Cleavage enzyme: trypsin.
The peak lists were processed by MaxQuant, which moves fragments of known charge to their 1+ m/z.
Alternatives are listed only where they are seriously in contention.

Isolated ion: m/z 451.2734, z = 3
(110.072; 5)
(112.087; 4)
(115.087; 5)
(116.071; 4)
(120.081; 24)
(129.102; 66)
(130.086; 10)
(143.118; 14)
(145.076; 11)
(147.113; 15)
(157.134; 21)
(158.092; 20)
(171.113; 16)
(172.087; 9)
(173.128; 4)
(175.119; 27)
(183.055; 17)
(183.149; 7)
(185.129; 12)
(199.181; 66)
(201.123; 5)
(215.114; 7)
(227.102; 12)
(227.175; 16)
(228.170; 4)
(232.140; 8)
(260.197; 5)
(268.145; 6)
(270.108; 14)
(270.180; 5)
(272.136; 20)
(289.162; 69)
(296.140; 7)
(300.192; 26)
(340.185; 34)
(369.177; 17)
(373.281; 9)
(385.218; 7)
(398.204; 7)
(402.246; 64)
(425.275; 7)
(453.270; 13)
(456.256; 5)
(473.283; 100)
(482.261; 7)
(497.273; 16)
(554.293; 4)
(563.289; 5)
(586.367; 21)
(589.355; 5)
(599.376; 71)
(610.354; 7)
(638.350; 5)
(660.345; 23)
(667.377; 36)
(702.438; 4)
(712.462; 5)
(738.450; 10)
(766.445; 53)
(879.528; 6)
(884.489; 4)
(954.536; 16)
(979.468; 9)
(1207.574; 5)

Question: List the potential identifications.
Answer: LGVKPGDVLALGGR
Assignment confidence: very high

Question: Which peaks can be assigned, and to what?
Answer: 112.087 immonium R-NH3 | 143.118 a2 | 157.134 int(LA-CO) | 158.092 y1-NH3 | 171.113 b2 | 175.119 y1 | 185.129 int(LA) | 215.114 y2-NH3 | 228.170 int(VK) | 232.140 y2 | 270.108 int(PGD) | 270.180 b3 | 272.136 y3-NH3 | 289.162 y3 | 369.177 int(PGDV) | 385.218 y4-NH3 | 398.204 int(KPGD) | 402.246 y4 | 456.256 y5-NH3 | 473.283 y5 | 482.261 int(PGDVL) | 586.367 y6 | 589.355 b13++ | 667.377 b7 | 738.450 a8 | 766.445 b8 | 879.528 b9 | 954.536 y10

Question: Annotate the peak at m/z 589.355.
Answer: The ion observed at m/z 589.355 is b13++. It represents the first 13 residues (LGVKPGDVLALGG), charge 2+.

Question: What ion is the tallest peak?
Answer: Peak m/z 473.283 -> y5: the last 5 residues (ALGGR), charge 1+.

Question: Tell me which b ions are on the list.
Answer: b2, b3, b7, b8, b9 and b13.

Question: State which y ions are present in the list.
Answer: y1, y2, y3, y4, y5, y6 and y10.